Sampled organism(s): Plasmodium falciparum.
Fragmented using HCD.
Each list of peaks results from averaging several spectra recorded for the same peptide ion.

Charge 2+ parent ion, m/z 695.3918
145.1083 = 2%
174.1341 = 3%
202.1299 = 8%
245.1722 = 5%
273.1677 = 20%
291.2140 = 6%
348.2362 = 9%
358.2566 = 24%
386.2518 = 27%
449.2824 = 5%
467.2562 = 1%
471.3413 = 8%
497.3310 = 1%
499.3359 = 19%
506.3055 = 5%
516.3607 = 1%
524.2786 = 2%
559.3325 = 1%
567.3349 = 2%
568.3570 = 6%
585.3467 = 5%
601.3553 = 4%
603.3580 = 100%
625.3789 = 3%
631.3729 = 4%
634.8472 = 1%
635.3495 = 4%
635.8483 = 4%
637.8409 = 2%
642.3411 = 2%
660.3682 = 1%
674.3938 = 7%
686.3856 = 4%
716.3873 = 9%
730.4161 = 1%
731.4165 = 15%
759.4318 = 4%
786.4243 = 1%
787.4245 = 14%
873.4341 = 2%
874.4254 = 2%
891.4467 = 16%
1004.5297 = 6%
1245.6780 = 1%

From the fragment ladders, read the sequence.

The precursor m/z of 695.3918 at charge 2+ translates to a neutral mass of 1388.769 Da.

Start at 19.018 (water plus a proton) and follow the y series from the C-terminus:
y1 291.2140: +272.1962 = K(+144.10)
y2 348.2362: +57.0222 = G
y3 449.2824: +101.0462 = T
y4 506.3055: +57.0231 = G
y5 603.3580: +97.0525 = P
y6 674.3938: +71.0358 = A
y7 731.4165: +57.0227 = G
y ion 891.4467: +160.0302 = a gap (could be C + G, in either order)
y ion 1004.5297: +113.0830 = L/I
Last y -> MH+ (whole peptide): 385.25 = a gap (could be L/I + Q, after taking off the terminal +144.10, in either order)

b ladder, starting at 1.007 for a proton, read from the N-terminus:
b1 202.1299: +201.1226 = G with the terminal +144.10
b2 273.1677: +71.0378 = A
b3 386.2518: +113.0841 = L/I
b4 499.3359: +113.0841 = L/I
b6 716.3873: +217.0514 = a gap (could be C + N, in either order)
b7 787.4245: +71.0372 = A

The steps fix (+144.10)-GALL[160.0302 Da]GAPGTGK(+144.10), where a mass stands for residues that they leave open. L = Leu or Ile.

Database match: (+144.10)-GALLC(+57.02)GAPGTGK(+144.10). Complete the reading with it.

C(+57.02) weighs 160.031, for the gap of 160.0302.
Total: 1388.769 Da calculated, 1388.769 Da from the precursor.

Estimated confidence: confident
Peak annotations: 145.11: cleaved tag, 174.13: a1, 202.13: b1, 245.17: a2, 273.17: b2, 291.21: y1, 348.24: y2, 358.26: a3, 386.25: b3, 449.28: y3, 471.34: a4, 499.34: b4, 506.31: y4, 585.35: y5-H2O, 603.36: y5, 674.39: y6, 686.39: prec-H2O++, 716.39: b6, 731.42: y7, 759.43: a7, 787.42: b7, 873.43: y8-H2O, 874.43: y8-NH3, 891.45: y8, 1004.53: y9